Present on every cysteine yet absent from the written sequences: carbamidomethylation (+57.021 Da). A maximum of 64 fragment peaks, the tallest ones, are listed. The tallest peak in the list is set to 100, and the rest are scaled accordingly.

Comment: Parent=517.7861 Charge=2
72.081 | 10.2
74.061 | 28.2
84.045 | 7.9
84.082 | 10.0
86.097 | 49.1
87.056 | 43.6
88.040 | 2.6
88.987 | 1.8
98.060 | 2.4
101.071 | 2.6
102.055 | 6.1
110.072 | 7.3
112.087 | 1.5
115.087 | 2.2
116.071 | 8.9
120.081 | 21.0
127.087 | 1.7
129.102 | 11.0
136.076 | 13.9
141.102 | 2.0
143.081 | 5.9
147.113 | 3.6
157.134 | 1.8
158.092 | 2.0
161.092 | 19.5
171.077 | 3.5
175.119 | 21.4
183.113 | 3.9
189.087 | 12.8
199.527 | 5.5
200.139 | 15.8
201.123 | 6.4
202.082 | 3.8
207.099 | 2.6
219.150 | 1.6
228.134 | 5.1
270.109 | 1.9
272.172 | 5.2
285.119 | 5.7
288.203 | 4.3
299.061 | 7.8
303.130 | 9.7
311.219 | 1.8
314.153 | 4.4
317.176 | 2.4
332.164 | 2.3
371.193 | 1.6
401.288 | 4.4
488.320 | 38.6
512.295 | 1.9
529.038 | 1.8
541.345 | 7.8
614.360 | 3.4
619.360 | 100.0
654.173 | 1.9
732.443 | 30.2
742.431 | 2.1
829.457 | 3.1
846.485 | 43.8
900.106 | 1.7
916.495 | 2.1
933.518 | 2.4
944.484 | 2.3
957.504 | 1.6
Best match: TSNIMSIIR, 99%
Calculated monoisotopic mass: 1033.5590 Da; Mass error: -1.3 ppm; Intensity explained: 72%; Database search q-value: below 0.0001; Organism: Schistosoma mansoni; Residues whose order the peaks leave open: none
What each peak is: 175.119 [y1], 288.203 [y2], 401.288 [y3], 488.320 [y4], 619.360 [y5], 732.443 [y6], 846.485 [y7], 933.518 [y8], 189.087 [b2], 303.130 [b3], 158.092 [y1-NH3], 829.457 [y7-NH3], 916.495 [y8-NH3], 171.077 [b2-H2O], 285.119 [b3-H2O], 74.061 [a1], 161.092 [a2], 183.113 [internal SI-H2O], 200.139 [internal NI-CO], 201.123 [internal SI], 202.082 [internal SN], 228.134 [internal NI], 314.153 [internal IMS-H2O], 332.164 [internal IMS], 86.097 [imm. L/I], 87.056 [imm. N], 112.087 [imm. R-NH3]

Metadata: Organism: Schistosoma mansoni. Proteins were cut into peptides with trypsin.